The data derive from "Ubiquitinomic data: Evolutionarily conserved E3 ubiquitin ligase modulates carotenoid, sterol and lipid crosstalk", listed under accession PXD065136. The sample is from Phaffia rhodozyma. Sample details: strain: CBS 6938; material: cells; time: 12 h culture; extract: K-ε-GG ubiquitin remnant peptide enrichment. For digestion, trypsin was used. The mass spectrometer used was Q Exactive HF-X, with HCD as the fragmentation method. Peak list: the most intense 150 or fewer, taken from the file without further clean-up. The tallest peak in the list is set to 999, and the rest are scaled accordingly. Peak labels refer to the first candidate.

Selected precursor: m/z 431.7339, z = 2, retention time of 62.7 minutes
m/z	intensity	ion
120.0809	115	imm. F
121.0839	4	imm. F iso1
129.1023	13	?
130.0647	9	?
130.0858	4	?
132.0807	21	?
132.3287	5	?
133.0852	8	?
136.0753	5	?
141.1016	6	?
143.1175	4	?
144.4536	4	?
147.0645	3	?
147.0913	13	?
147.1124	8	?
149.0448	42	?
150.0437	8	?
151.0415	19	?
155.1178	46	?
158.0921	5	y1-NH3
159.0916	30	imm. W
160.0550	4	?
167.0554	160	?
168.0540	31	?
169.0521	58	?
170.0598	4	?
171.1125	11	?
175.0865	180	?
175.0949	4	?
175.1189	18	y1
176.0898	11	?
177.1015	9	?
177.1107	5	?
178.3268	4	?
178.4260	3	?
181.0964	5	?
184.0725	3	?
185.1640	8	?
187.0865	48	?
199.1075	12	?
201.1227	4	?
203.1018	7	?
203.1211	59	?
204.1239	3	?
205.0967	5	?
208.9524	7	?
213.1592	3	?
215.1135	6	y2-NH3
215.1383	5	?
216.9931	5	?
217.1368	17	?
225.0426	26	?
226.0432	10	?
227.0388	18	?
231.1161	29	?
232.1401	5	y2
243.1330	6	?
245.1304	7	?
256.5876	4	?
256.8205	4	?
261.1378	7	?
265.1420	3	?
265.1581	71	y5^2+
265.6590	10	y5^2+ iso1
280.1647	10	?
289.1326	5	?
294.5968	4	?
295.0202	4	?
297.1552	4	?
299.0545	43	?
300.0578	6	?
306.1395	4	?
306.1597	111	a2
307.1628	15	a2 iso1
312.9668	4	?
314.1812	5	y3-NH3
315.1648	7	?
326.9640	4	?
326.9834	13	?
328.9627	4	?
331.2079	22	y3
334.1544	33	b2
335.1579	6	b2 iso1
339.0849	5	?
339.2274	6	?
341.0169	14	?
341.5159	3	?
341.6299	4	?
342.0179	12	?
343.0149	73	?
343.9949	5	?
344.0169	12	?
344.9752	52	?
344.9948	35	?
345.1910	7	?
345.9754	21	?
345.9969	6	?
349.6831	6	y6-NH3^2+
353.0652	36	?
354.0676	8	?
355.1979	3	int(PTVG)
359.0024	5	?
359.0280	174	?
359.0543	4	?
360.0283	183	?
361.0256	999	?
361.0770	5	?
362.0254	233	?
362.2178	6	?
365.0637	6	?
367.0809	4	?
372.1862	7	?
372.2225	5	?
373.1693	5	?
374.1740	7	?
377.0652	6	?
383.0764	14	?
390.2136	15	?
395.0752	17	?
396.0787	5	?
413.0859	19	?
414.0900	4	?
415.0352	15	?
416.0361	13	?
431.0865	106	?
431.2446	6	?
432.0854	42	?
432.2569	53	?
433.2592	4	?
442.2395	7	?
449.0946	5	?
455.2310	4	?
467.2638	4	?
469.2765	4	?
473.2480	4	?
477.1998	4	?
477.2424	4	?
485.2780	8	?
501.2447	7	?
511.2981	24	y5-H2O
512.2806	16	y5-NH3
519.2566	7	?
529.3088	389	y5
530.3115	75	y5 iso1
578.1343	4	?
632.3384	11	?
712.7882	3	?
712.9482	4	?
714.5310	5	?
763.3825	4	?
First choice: FWPTVGR (0.70)
Observed mass: 861.453 Da